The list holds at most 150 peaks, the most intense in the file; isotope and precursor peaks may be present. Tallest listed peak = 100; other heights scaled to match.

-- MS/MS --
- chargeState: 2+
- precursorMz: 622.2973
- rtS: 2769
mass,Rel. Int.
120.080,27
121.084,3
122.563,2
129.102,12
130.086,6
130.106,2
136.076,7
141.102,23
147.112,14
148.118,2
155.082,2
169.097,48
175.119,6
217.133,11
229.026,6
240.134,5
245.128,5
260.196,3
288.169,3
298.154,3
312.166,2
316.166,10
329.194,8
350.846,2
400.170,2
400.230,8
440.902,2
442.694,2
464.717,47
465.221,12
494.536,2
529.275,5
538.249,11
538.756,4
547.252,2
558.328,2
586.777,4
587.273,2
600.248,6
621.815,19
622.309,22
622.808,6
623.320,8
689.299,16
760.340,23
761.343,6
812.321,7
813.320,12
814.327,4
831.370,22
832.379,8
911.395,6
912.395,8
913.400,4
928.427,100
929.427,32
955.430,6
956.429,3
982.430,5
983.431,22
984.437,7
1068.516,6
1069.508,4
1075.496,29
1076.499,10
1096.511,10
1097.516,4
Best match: APFPAAC(cam)EAPGR (0.99)
Modified residues: carbamidomethylation on C7; Formula: C54H82N16O16S; Calculated mass: 1242.5815 Da; Precursor error: -1.2 ppm; Matched intensity: 67%; Bonds covered: 10 of 11; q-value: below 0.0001; From protein: Protein bassoon (BSN, Q9UPA5); Location: 2475-2486; Taxon: Homo sapiens; Neutral mass: 1242.580 Da
Peaks accounted for: y1 175.119 | y3 329.194 | y4 400.230 | y5 529.275 | y6 689.299 | y7 760.340 | y8 831.370 | y9 928.427 | y9²⁺ 464.717 | y10 1075.496 | y10²⁺ 538.249 | y11²⁺ 586.777 | b2 169.097 | b3 316.166 | y3-NH3 312.166 | y9-NH3 911.395 | b3-H2O 298.154 | a2 141.102 | a3 288.169 | internal PG 155.082 | internal PF-CO 217.133 | internal PAA 240.134 | internal PF 245.128 | imm F 120.080 | imm F 13C 121.084 | y9²⁺ 13C 465.221 | y7 13C 761.343 | y8 13C 832.379 | y9 13C 929.427 | y10 13C 1076.499

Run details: The sample material stems from Homo sapiens. Conditions of this sample: material: frontal cortex; clinical group: Alzheimer's disease. Digestion: trypsin. The mass spectrometer used was Orbitrap Eclipse, with HCD as the fragmentation method.